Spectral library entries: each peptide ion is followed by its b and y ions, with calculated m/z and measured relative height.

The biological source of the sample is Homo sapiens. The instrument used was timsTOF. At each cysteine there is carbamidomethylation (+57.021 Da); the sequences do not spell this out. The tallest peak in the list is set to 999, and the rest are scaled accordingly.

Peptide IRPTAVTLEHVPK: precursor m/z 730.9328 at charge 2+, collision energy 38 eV
-----
244.166;648 <y2>
343.234;269 <y3>
480.293;606 <y4>
981.573;455 <b9>
1118.632;999 <b10>
1191.673;214 <y11>
1217.700;193 <b11>
-----

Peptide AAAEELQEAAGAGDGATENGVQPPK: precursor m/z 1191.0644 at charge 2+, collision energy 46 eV
-----
244.166;825 <y2>
341.218;999 <y3>
469.277;999 <y4>
472.204;400 <b5>
713.346;287 <b7>
842.389;547 <b8>
913.426;886 <b9>
969.500;400 <y9>
984.463;521 <b10>
1041.485;443 <b11>
1112.522;652 <b12>
1284.570;400 <b14>
1397.666;434 <y15>
1539.740;321 <y17>
-----

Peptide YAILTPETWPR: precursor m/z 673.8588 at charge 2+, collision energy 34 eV
-----
235.108;114 <b2>
272.172;54 <y2>
348.192;334 <b3>
458.251;39 <y3>
461.276;60 <b4>
559.299;70 <y4>
562.324;133 <b5>
659.376;29 <b6>
688.341;80 <y5>
785.394;999 <y6>
788.419;41 <b7>
886.442;513 <y7>
889.467;15 <b8>
999.526;246 <y8>
1075.546;25 <b9>
1112.610;71 <y9>
1172.599;26 <b10>
1183.647;30 <y10>
-----

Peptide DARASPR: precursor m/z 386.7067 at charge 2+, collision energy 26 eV
-----
272.172;999 <y2>
359.204;187 <y3>
430.241;85 <y4>
501.242;104 <b5>
586.342;815 <y5>
598.294;51 <b6>
-----

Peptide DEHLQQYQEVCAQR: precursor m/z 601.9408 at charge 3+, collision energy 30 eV
-----
303.178;467 <y2>
312.143;756 <b5²⁺>
374.215;368 <y3>
376.172;749 <b6²⁺>
382.136;401 <b3>
457.704;855 <b7²⁺>
495.220;572 <b4>
521.733;835 <b8²⁺>
527.243;401 <y8²⁺>
534.245;868 <y4>
586.254;782 <b9²⁺>
623.278;670 <b5>
633.314;841 <y5>
751.322;414 <b12²⁺>
751.337;736 <b6>
762.356;657 <y6>
780.373;855 <y12²⁺>
844.894;539 <y13²⁺>
890.415;480 <y7>
914.400;302 <b7>
1042.459;999 <b8>
1053.478;631 <y8>
1171.501;493 <b9>
-----

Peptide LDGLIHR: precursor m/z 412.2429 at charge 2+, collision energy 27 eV
-----
286.140;377 <b3>
312.178;281 <y2>
425.262;267 <y3>
538.346;455 <y4>
595.367;437 <y5>
710.394;999 <y6>
-----

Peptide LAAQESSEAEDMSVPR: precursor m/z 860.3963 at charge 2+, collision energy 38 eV
-----
256.166;430 <b3>
272.172;728 <y2>
371.240;675 <y3>
384.224;245 <b4>
458.272;820 <y4>
513.267;999 <b5>
589.313;655 <y5>
600.299;417 <b6>
687.331;509 <b7>
704.340;284 <y6>
816.373;232 <b8>
833.382;370 <y7>
887.411;331 <b9>
904.419;278 <y8>
1016.453;946 <b10>
1033.462;344 <y9>
1120.494;873 <y10>
1131.480;232 <b11>
1207.526;390 <y11>
1262.521;199 <b12>
1336.568;304 <y12>
1349.553;324 <b13>
1464.627;318 <y13>
-----

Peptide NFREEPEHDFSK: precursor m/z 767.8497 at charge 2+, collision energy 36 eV
-----
234.145;692 <y2>
381.213;574 <y3>
496.240;393 <y4>
633.299;425 <y5>
676.305;999 <b5>
859.394;488 <y7>
902.400;252 <b7>
-----

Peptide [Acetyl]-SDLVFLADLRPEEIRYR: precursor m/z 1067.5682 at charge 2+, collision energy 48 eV
-----
358.161;999 <b3>
457.229;396 <b4>
604.298;729 <b5>
717.382;753 <b6>
736.410;721 <y5>
865.453;460 <y6>
962.505;531 <y7>
1417.755;309 <y11>
1677.907;373 <y13>
-----

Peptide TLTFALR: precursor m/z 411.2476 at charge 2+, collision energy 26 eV
-----
215.139;98 <b2>
359.240;106 <y3>
506.309;188 <y4>
607.356;999 <y5>
720.440;105 <y6>
-----